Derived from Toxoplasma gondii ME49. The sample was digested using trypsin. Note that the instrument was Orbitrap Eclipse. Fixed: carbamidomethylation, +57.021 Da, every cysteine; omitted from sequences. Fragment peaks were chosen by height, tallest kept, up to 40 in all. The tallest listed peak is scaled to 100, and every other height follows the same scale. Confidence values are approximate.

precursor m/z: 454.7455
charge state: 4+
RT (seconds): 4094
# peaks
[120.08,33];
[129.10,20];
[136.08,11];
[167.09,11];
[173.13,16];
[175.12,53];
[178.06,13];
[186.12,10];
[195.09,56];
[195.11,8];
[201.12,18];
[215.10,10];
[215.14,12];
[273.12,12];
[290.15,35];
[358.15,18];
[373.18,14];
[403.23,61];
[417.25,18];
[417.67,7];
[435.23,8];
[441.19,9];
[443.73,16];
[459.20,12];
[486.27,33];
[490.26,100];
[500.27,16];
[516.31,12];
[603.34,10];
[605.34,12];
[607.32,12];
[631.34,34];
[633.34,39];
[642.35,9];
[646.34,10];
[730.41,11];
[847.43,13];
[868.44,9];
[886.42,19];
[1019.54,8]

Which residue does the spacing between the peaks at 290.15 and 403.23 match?
Subtraction gives 113.08, which matches the residue mass of leucine or isoleucine (L/I) (113.08).

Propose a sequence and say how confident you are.
1) GHYTIGKEIVDLSLDR | 99%

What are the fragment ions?
ion	m/z
imm Y	136.08
a(2)	167.09
int(LS-CO)	173.13
y(1)	175.12
int(GK)	186.12
b(2)	195.09
int(LS)	201.12
int(VD)	215.10
int(TI)	215.14
y(2)-NH3	273.12
y(2)	290.15
b(3)	358.15
y(3)	403.23
b(4)-H2O	441.19
b(8)++	443.73
b(4)	459.20
y(4)	490.26
b(9)++	500.27
b(11)++	607.32
b(8)-H2O	868.44